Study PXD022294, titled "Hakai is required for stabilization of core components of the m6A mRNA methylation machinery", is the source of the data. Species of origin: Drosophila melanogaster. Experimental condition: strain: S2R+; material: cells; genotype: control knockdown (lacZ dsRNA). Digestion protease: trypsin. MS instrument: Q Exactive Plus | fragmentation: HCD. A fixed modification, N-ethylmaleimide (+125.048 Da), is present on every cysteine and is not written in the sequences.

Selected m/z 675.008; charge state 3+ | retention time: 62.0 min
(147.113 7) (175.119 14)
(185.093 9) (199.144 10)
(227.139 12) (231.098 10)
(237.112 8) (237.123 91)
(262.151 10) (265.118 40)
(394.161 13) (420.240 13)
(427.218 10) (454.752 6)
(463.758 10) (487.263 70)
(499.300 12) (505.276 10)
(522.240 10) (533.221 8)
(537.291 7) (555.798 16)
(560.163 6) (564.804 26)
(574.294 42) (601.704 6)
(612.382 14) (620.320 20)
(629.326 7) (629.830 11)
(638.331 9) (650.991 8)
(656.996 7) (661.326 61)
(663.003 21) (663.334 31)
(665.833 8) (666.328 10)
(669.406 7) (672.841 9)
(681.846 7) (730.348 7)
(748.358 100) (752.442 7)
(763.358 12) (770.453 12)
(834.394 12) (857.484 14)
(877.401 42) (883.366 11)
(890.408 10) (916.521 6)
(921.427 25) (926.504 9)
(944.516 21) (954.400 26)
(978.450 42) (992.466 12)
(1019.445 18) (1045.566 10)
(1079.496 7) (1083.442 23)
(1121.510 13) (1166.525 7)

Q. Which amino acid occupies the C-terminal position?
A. Arginine, R.

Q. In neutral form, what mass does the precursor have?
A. 2022.002 Da, calculated as (m/z − 1.00728) × 3.

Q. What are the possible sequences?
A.
1) SRVGVLGTSSTTESSSPQSR | high

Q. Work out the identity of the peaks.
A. 748.358 y7 | 487.263 y4 | 661.326 y6 | 574.294 y5 | 978.450 y9 | 877.401 y8 | 564.804 b12-H2O²⁺ | 944.516 b10 | 175.119 y1 | 857.484 b9 | 612.382 b6 | 420.240 b9-H2O²⁺ | 770.453 b8 | 499.300 b5 | 629.830 b13-H2O²⁺ M+1 | 463.758 b10-H2O²⁺ | 262.151 y2 | 1045.566 b11 | 231.098 int. TE | 638.331 b13²⁺ | 672.841 b14-H2O²⁺ | 926.504 b10-H2O | 185.093 int. SP | 629.326 b13-H2O²⁺ | 669.406 b7 | 681.846 b14²⁺ | 1079.496 y10 | 1166.525 y11 | 752.442 b8-H2O | 730.348 y7-H2O | 916.521 a10
Probably co-isolated: TYEADM(ox)DM(ox)LAR (2+, m/z 674.28): 265.118 b2 | 394.161 b3 | 883.366 y7 | 954.400 y8 | 1083.442 y9